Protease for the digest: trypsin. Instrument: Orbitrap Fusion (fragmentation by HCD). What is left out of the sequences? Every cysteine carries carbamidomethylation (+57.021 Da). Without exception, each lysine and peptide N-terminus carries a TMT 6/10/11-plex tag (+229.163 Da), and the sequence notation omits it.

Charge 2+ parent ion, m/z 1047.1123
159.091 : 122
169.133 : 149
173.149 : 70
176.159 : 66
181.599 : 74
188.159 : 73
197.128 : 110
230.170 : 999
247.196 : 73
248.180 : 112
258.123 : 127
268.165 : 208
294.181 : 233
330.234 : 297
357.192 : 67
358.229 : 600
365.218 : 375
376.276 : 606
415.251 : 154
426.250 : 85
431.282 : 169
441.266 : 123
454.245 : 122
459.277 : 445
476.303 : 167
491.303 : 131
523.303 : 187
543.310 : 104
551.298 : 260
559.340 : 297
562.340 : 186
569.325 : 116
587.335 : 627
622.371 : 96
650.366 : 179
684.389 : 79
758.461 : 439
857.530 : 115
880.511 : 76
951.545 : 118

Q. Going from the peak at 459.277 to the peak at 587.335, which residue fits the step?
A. Spacing 128.058 -> glutamine (Q), residue mass 128.059.

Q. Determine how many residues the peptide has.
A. A total of 15 residues.

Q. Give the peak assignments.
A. 376.276 = y1, 491.303 = y2, 562.340 = y3, 758.461 = y5, 857.530 = y6, 358.229 = b1, 459.277 = b2, 587.335 = b3, 684.389 = b4, 880.511 = b6, 951.545 = b7, 441.266 = b2-H2O, 569.325 = b3-H2O, 330.234 = a1, 431.282 = a2, 559.340 = a3, 169.133 = int(PV-CO), 197.128 = int(PV), 258.123 = int(AW), 268.165 = int(PVA), 294.181 = int(PPV), 357.192 = int(VAW), 365.218 = int(PPVA), 454.245 = int(PVAW), 551.298 = int(PPVAW), 650.366 = int(PPVAWV), 159.091 = Imm-W, 230.170 = tag ion

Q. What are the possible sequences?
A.
- QTQPPVAWVVPVADK (confidence 0.99)

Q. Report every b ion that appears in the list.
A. b1, b2, b3, b4, b6 and b7.